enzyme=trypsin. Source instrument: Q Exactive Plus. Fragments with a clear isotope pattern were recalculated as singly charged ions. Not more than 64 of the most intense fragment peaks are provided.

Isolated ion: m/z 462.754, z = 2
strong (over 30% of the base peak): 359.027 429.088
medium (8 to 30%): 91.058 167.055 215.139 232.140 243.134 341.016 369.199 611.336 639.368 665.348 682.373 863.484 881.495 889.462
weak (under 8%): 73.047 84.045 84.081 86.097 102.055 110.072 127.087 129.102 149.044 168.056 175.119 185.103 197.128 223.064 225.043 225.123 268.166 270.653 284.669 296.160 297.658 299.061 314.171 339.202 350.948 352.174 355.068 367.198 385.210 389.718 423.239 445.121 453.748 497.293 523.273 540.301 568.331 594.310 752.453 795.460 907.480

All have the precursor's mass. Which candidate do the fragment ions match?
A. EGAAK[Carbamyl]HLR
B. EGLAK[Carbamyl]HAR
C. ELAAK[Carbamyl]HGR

Select C (ELAAK[Carbamyl]HGR).

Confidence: probable, 90%
Marked peaks: 84.045: E-H2O immonium; 86.097: L/I immonium; 102.055: a(1)+; 110.072: H immonium; 175.119: y(1)+; 215.139: a(2)+; 225.123: b(2)-H2O+; 232.140: y(2)+; 243.134: b(2)+; 270.653: y(4)++; 296.160: b(3)-H2O+; 297.658: y(5)-NH3++; 314.171: b(3)+; 352.174: y(3)-NH3+; 367.198: b(4)-H2O+; 369.199: y(3)+; 385.210: b(4)+; 389.718: y(7)-NH3++; 453.748: p-H2O++; 523.273: y(4)-NH3+; 540.301: y(4)+; 594.310: y(5)-NH3+; 611.336: y(5)+; 665.348: y(6)-NH3+; 682.373: y(6)+; 795.460: y(7)+